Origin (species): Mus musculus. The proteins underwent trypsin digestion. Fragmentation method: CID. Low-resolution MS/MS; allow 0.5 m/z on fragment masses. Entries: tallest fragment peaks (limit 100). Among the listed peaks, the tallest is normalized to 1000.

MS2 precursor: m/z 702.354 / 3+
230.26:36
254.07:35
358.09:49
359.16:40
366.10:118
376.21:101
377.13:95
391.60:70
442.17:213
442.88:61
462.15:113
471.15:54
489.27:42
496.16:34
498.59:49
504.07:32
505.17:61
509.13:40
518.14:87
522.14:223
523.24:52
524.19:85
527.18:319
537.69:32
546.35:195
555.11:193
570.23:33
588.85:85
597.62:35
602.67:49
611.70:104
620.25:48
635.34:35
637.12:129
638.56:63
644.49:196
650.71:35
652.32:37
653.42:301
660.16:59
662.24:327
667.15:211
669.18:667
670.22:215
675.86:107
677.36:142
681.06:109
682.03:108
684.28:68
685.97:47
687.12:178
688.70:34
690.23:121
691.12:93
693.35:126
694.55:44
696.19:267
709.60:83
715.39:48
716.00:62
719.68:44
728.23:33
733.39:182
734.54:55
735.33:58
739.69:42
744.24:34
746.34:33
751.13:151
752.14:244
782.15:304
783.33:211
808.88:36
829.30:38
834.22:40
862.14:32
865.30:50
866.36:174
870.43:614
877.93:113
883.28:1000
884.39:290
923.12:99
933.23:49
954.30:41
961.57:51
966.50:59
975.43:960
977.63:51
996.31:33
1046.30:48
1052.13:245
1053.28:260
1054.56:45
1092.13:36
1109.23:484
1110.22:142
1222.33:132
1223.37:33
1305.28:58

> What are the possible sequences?
[+229.1629]-EYDDNGEGITIFRPLH, 99%

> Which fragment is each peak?
366.10 = y3, 442.17 = y7^2, 462.15 = b6^2, 498.59 = y8^2, 518.14 = y9-18^2, 522.14 = y4, 523.24 = y4 M+1, 527.18 = y9^2, 555.11 = b8^2, 611.70 = b9^2, 620.25 = y11^2, 637.12 = b3, 653.42 = b10-18^2, 662.24 = b10^2, 669.18 = y5, 670.22 = y5 M+1, 677.36 = y12^2, 696.19 = parent-18^3, 709.60 = b11-18^2, 752.14 = b4, 782.15 = y6, 866.36 = y7-17 or b5, 870.43 = b13^2, 883.28 = y7, 884.39 = y7 M+1, 923.12 = b6, 975.43 = b15^2, 996.31 = y8, 1052.13 = b7, 1053.28 = y9, 1109.23 = b8, 1110.22 = b8 M+1, 1222.33 = b9, 1223.37 = b9 M+1

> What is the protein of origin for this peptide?
Protein disulfide-isomerase A3 (Pdia3, P27773), residues 195 to 210.